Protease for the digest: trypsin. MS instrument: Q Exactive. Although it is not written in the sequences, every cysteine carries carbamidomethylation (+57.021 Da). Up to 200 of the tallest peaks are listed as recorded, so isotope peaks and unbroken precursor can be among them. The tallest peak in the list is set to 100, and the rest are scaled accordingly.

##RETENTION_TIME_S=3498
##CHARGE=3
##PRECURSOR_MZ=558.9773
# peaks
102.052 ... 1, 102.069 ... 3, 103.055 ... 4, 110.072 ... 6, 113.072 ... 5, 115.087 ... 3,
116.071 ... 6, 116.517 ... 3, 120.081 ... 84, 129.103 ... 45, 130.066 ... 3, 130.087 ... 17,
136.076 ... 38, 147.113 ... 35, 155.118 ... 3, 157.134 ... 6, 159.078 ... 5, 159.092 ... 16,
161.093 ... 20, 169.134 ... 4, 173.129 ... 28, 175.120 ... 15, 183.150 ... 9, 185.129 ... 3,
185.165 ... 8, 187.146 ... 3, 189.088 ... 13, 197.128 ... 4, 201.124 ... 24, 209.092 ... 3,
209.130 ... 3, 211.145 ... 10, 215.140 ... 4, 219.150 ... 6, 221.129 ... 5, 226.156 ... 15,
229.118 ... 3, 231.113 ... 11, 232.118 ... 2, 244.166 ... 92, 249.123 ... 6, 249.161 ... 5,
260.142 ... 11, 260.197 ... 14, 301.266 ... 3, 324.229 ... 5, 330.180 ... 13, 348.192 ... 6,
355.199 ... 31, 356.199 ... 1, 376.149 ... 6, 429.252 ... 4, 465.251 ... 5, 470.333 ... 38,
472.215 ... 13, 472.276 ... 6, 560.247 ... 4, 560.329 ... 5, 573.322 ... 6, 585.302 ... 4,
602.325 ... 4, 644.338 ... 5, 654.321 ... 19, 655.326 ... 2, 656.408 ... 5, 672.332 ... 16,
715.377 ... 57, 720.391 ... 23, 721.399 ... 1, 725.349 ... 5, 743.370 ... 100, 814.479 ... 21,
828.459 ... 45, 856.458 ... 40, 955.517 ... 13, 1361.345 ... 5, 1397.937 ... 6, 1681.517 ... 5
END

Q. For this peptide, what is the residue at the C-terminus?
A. K, lysine.

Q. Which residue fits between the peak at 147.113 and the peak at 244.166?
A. Gap: 97.053 | Match: proline (P) | Residue mass: 97.053

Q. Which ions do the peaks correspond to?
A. 147.113 (y1); 244.166 (y2); 472.276 (y4); 573.322 (y5); 720.391 (y6); 472.215 (b4); 585.302 (b5); 672.332 (b6); 743.370 (b7); 856.458 (b8); 955.517 (b9); 602.325 (b11(2+)); 129.103 (y1-H2O); 130.087 (y1-NH3); 226.156 (y2-H2O); 355.199 (y3-H2O); 715.377 (y13-H2O(2+)); 654.321 (b6-H2O); 725.349 (b7-H2O); 644.338 (a6); 828.459 (a8); 157.134 (int. AI-CO); 159.078 (int. SA); 173.129 (int. LS-CO); 185.129 (int. AI); 201.124 (int. LS); 221.129 (int. FT-CO); 229.118 (int. VE); 231.113 (int. FT-H2O); 249.123 (int. FT); 330.180 (int. VFT-H2O); 348.192 (int. VFT); 120.081 (immonium F); 232.118 (int. FT-H2O 13C); 356.199 (y3-H2O 13C); 655.326 (b6-H2O 13C); 721.399 (y6 13C)

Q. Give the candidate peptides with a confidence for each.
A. ARDELSAIVFTVEPK - 99%

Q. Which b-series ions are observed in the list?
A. b4, b5, b6, b7, b8, b9 and b11.

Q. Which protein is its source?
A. Leucine-rich repeat protein (FUT82_11565, A0AAE6IUH5, Treponema phagedenis), residues 201 to 215 (shared; other genes: 1).